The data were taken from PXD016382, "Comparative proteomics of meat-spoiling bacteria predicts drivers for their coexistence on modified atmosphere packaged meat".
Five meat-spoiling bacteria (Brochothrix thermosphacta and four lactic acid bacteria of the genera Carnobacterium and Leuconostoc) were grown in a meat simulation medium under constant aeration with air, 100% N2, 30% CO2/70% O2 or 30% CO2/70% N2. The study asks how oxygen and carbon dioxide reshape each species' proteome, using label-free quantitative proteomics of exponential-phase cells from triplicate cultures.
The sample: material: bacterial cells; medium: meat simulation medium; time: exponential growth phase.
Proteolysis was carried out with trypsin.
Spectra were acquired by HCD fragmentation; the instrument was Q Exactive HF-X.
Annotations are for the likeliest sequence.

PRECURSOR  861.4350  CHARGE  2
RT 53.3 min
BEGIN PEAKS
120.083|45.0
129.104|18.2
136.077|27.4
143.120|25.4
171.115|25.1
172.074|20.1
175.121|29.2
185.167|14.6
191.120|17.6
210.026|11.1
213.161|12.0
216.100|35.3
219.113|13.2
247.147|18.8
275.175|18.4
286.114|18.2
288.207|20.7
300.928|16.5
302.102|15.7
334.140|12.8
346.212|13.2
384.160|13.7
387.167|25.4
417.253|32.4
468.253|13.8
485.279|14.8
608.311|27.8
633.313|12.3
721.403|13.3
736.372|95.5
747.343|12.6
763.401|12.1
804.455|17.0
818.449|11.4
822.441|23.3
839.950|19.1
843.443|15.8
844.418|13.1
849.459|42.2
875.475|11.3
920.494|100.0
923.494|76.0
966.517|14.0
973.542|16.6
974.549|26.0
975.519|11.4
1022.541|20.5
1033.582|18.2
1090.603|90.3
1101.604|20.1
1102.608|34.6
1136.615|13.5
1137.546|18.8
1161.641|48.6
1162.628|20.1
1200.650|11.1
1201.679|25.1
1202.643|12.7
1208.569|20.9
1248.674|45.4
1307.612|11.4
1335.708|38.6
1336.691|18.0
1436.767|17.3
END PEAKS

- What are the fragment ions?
  920.494 y8+
736.372 y6+
1090.603 y10+
1161.641 y11+
1248.674 y12+
120.083 immonium F
849.459 y7+
1335.708 y13+
216.100 int NT
417.253 y3+
175.121 y1+
387.167 b4+
143.120 int GI-CO
171.115 int GI
288.207 y2+
172.074 b2+
1033.582 y9+
1436.767 y14+

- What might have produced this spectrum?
  NGNTSSAGIAIGFDELR
Confidence in the match: 0.99

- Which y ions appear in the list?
  y1, y2, y3, y6, y7, y8, y9, y10, y11, y12, y13 and y14.

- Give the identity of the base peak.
  For m/z 920.494, the assignment is y8+: the last 8 residues (AIGFDELR), charge 1+.

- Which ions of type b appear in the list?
  b2 and b4.